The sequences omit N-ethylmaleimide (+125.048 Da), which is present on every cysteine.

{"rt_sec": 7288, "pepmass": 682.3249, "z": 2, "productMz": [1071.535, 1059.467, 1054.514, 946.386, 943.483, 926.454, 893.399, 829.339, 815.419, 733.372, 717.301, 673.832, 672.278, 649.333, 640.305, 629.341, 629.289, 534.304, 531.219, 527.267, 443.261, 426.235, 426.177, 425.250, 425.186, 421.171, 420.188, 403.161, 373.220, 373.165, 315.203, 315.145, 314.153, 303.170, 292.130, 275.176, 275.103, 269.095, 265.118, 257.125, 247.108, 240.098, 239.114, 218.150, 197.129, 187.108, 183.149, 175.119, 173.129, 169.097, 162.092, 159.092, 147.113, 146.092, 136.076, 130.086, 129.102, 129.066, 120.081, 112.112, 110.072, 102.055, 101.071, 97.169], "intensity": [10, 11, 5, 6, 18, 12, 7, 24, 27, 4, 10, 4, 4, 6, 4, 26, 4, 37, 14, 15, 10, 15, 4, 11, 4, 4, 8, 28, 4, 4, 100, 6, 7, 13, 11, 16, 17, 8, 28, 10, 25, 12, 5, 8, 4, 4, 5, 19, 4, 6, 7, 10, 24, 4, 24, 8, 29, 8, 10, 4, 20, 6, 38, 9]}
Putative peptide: EYQQWWQPAK (prob. 99%)
Modified residues: none
Formula: C65H86N16O17
Calculated monoisotopic mass: 1362.6357 Da
Precursor error: -0.3 ppm
Bonds covered: 8 of 9
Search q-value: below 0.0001
Source protein: Methionine--tRNA ligase, cytoplasmic (MetRS, A1ZBE9)
Species: Drosophila melanogaster
Measured neutral mass: 1362.635 Da
What each peak is: 315.203 (y3+) | 101.071 (Imm-Q) | 129.102 (y1-H2O+) | 265.118 (a2+) | 403.161 (b3-H2O+) | 815.419 (y6+) | 629.341 (y5+) | 147.113 (y1+) | 136.076 (Imm-Y) | 943.483 (y7+) | 275.103 (b2-H2O+) | 426.235 (y4-NH3+) | 531.219 (b4-H2O+) | 926.454 (y7-NH3+) | 425.250 (y4-H2O+) | 292.130 (YQ internal) | 443.261 (y4+) | 1071.535 (y8+) | 717.301 (b5-H2O+) | 159.092 (Imm-W) | 257.125 (QQ internal) | 130.086 (y1-NH3+) | 420.188 (YQQ internal) | 218.150 (y2+) | 102.055 (a1+) | 169.097 (PA internal) | 315.145 (QW internal) | 1054.514 (y8-NH3+) | 421.171 (b3+) | 373.165 (WW internal)

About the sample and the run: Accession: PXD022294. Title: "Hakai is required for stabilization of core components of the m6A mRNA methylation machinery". Sample: Drosophila melanogaster. Conditions of this sample: strain: S2R+; material: cells; genotype: control knockdown (lacZ dsRNA). The digest was prepared with trypsin. Fragmentation was carried out by HCD, with Q Exactive Plus as the instrument.